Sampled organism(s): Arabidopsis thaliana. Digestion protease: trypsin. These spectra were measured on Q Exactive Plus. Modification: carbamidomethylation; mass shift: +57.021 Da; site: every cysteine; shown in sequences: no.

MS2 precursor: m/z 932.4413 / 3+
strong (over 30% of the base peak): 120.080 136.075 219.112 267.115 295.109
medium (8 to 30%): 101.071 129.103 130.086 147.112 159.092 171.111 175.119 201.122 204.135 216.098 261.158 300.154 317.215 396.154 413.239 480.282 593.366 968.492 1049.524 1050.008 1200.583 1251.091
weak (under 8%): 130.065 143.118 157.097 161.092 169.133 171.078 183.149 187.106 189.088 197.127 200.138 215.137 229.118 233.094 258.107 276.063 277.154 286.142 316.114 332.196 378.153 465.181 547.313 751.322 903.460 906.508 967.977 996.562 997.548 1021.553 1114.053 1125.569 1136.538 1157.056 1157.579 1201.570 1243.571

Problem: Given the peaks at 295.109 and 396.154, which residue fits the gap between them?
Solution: Peak-to-peak difference 101.045; matches threonine (T), residue mass 101.048.

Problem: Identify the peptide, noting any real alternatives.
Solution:
- YMTSSQYEDDVERAVDEAILYLGK (almost certain)

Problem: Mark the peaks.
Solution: 101.071 = imm Q; 129.103 = y1-H2O; 130.086 = y1-NH3; 136.075 = imm Y; 143.118 = int AV-CO; 147.112 = y1; 171.111 = int AV; 187.106 = y2-NH3; 201.122 = int VE-CO; 204.135 = y2; 216.098 = int SQ; 229.118 = int VE; 233.094 = int MT; 267.115 = a2; 277.154 = int LY; 295.109 = b2; 316.114 = int DEA; 317.215 = y3; 378.153 = b3-H2O; 396.154 = b3; 465.181 = b4-H2O; 480.282 = y4; 593.366 = y5; 903.460 = y16++; 906.508 = y8; 967.977 = y17++; 1021.553 = y9; 1049.524 = y18++; 1157.056 = y20++; 1200.583 = y21++; 1251.091 = y22++

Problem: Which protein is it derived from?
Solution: Cellulose synthase (AT9943_LOCUS21233, A0A7G2FHE6), residues 85 to 108 (shared; other genes: 2).

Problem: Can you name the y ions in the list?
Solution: y1, y2, y3, y4, y5, y8, y9, y16, y17, y18, y20, y21 and y22.